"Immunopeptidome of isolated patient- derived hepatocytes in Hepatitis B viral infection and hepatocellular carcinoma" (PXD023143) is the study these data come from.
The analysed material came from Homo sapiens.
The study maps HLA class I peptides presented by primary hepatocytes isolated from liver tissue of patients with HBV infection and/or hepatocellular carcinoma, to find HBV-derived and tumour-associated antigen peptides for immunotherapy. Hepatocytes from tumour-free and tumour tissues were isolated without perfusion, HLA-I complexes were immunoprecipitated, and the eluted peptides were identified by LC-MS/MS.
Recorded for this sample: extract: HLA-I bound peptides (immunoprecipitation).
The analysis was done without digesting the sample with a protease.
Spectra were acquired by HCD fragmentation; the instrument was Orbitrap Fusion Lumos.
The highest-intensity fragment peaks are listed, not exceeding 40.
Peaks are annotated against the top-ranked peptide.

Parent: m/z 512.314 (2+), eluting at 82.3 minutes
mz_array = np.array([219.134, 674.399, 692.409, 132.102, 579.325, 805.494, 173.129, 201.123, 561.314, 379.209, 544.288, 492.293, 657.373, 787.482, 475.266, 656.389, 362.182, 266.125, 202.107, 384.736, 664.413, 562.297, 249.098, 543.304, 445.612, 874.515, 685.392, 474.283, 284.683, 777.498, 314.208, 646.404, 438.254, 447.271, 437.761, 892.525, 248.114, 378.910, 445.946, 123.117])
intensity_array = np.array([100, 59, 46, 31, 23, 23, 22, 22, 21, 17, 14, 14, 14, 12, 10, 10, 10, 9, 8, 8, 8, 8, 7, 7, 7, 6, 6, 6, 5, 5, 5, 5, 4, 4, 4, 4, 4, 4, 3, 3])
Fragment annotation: 132.10 is y1; 219.13 is y2; 266.13 is b2; 379.21 is b3; 492.29 is b4; 579.33 is b5; 692.41 is b6; 805.49 is b7; 892.53 is b8; 201.12 is y2-H2O; 314.21 is y3-H2O; 248.11 is b2-H2O; 249.10 is b2-NH3; 362.18 is b3-NH3; 474.28 is b4-H2O; 475.27 is b4-NH3; 561.31 is b5-H2O; 562.30 is b5-NH3; 674.40 is b6-H2O; 787.48 is b7-H2O; 874.52 is b8-H2O; 437.76 is b8-H2O 2+; 438.25 is b8-NH3 2+; 664.41 is a6; 777.50 is a7
Candidates:
1. QHLLSIISL [0.99]
Mods: none; Calculated monoisotopic mass: 1022.6124 Da; Cleavages seen: 7 of 8; Source protein: WD repeat-containing protein 7 (WDR7, Q9Y4E6); Residues: 889-897; Observed mass: 1022.613 Da